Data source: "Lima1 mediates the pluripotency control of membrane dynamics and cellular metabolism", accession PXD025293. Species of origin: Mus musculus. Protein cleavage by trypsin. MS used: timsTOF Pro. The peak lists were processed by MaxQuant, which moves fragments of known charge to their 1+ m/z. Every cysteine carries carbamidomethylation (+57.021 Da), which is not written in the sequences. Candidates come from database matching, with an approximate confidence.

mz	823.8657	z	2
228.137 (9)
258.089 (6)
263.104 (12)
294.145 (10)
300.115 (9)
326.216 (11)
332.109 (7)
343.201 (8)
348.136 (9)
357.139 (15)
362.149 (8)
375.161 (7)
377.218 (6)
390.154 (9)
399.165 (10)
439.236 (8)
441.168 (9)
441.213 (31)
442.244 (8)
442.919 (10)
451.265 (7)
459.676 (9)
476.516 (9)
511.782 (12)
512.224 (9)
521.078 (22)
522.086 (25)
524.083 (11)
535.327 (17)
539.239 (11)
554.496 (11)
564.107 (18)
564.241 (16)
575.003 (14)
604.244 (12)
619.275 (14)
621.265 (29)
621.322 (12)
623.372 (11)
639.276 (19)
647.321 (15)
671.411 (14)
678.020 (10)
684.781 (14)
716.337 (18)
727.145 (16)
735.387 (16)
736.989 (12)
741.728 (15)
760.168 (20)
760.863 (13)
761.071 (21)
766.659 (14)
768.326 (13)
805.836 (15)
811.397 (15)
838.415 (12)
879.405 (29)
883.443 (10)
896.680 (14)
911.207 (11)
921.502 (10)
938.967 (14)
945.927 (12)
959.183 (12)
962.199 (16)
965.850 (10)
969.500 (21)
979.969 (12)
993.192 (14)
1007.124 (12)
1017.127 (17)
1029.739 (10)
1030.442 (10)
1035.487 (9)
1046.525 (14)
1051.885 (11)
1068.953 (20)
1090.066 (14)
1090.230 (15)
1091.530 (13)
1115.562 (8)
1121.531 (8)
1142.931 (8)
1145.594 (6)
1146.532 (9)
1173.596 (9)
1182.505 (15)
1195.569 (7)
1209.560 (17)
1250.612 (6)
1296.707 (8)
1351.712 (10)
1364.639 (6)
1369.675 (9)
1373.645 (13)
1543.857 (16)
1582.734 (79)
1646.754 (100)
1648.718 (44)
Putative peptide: M(ox)QYSLEYFQFM(ox)K
Match confidence: 0.90
Next best: none
Molecular formula: C76H107N15O22S2
Theoretical neutral mass: 1645.7157 Da
Precursor error: +0.7 ppm
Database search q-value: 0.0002
Protein: Ubiquitin carboxyl-terminal hydrolase 9X (Usp9x, P70398)
Location: 2003-2014
Observed mass: 1645.717 Da
Peak assignments: 294.145 -> y2, 441.213 -> y3, 716.337 -> y5, 879.405 -> y6, 1121.531 -> y8, 639.276 -> b5, 768.326 -> b6, 377.218 -> y3-64, 258.089 -> b2-18, 375.161 -> b3-64, 621.265 -> b5-18